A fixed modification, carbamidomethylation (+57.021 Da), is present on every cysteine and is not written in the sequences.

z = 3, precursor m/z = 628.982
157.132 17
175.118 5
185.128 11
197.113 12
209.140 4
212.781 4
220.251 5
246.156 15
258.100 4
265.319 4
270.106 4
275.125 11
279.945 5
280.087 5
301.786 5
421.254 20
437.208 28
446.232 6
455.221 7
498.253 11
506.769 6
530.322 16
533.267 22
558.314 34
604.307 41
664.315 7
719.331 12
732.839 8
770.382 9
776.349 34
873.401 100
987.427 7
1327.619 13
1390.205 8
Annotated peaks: 175.118 (y(1) +R); 246.156 (y(2) +A); 446.232 (y(4) +AE); 533.267 (y(5) +S); 604.307 (y(6) +A); 719.331 (y(7) +D); 776.349 (y(8) +G); 873.401 (y(9) +P); 437.208 (y(9)++); 1327.619 (y(13)); 664.315 (y(13)++); 732.839 (y(14)++ +H); 185.128 (b(2) +AI); 421.254 (b(4) +VH); 558.314 (b(5) +H); 770.382 (b(7) +PD); 506.769 (b(9)++ +KN); 498.253 (b(9)-NH3++); 157.132 (a(2)); 530.322 (a(5)); 270.106 (internal PGD); 275.125 (internal HH); 455.221 (internal PDKN)
Rank 1: AIVHHPDKNPGDASAEAR
Probability correct: 99%
Runners-up: -
Formula: C79H125N27O27; Monoisotopic mass: 1883.9238 Da; Intensity explained: 88%; Cleavages seen: 12 of 17; Protein: J domain-containing protein (SMACR_02254, A0A8S8ZID9); Location: 682-699; Protein's organism: Sordaria macrospora; Measured neutral mass: 1883.924 Da; Termini: one end was not made by the enzyme

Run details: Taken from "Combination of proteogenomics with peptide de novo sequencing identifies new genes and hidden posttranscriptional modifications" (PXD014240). The biological source of the sample is Sordaria macrospora. Cleavage enzyme: trypsin.